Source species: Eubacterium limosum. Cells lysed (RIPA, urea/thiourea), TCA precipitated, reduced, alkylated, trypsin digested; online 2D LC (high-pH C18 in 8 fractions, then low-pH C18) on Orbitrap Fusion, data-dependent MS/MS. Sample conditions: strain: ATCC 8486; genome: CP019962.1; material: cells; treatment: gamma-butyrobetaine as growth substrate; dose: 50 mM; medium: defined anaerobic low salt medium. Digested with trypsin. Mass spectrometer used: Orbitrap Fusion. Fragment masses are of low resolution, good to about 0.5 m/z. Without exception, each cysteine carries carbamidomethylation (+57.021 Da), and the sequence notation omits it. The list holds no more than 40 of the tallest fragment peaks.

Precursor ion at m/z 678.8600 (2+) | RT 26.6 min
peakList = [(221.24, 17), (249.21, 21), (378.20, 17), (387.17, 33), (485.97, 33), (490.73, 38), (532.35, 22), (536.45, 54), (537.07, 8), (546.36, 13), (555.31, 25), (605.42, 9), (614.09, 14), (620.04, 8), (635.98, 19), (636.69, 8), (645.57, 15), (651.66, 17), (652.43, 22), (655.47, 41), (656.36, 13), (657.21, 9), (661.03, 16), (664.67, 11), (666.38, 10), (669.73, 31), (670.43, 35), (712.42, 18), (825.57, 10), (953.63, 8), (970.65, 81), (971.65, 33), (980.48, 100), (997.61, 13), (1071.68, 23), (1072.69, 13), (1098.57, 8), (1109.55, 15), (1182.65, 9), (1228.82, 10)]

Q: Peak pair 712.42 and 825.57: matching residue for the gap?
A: The spacing comes out at 113.15. That corresponds to leucine or isoleucine (L/I), residue mass 113.08.

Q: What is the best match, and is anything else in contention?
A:
  DGITPEVIQQTR [0.99]

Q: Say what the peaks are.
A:
532.35	y4
645.57	y5
970.65	y8
485.97	y8 2+
1071.68	y9
536.45	y9 2+
387.17	b4
712.42	b7
825.57	b8
1182.65	b11
669.73	precursor-H2O 2+
971.65	y8 isotope
1072.69	y9 isotope

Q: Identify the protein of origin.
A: RNA-binding protein (B2M23_15540, A0AAC9W3P0), residues 26 to 37.